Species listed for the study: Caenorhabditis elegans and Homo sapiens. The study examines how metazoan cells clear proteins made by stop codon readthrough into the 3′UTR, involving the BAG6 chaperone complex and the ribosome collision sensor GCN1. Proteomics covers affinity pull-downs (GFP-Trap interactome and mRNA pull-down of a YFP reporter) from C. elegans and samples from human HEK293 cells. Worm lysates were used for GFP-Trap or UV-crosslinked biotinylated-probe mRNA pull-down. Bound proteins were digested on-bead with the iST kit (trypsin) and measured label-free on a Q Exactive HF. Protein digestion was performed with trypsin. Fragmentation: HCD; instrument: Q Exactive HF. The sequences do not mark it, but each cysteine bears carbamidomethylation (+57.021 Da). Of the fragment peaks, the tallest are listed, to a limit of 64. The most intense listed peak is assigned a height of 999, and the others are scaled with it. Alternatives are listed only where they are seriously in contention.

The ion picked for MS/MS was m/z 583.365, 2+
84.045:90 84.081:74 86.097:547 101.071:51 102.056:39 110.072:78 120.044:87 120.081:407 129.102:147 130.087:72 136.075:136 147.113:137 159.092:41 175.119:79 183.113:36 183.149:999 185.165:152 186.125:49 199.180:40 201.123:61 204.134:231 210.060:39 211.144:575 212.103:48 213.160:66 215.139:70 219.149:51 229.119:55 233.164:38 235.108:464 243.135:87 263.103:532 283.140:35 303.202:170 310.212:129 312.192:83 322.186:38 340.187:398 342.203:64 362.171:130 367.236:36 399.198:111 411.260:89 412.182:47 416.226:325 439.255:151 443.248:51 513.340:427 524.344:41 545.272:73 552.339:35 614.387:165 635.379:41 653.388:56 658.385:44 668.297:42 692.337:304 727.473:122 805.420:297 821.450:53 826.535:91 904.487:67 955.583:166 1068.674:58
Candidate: PLEVITPLVGK
How sure: 99%
PTMs: none
Chemical formula: C55H96N12O15
Monoisotopic mass: 1164.7118 Da
Bond coverage: 9 of 10
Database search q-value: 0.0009
Source protein: UBX domain-containing protein 4 (ubxn-4, P34631)
Organism: Caenorhabditis elegans
Observed mass: 1164.715 Da
Assigned peaks:
84.045 → imm. E-H2O
84.081 → imm. K-NH3
86.097 → imm. L/I
102.056 → imm. E
129.102 → y1-H2O+
130.087 → y1-NH3+
147.113 → y1+
183.149 → a2+
185.165 → internal VI-CO
186.125 → y2-H2O+
201.123 → internal EV-CO
204.134 → y2+
211.144 → b2+
213.160 → internal VI
215.139 → internal IT
229.119 → internal EV
243.135 → internal LE
303.202 → y3+
310.212 → internal PLV
312.192 → a3+
340.187 → b3+
342.203 → internal LEV
367.236 → internal PLVG
411.260 → a4+
439.255 → b4+
443.248 → internal EVIT
513.340 → y5+
524.344 → a5+
552.339 → b5+
614.387 → y6+
635.379 → b6-H2O+
653.388 → b6+
727.473 → y7+
826.535 → y8+
955.583 → y9+
1068.674 → y10+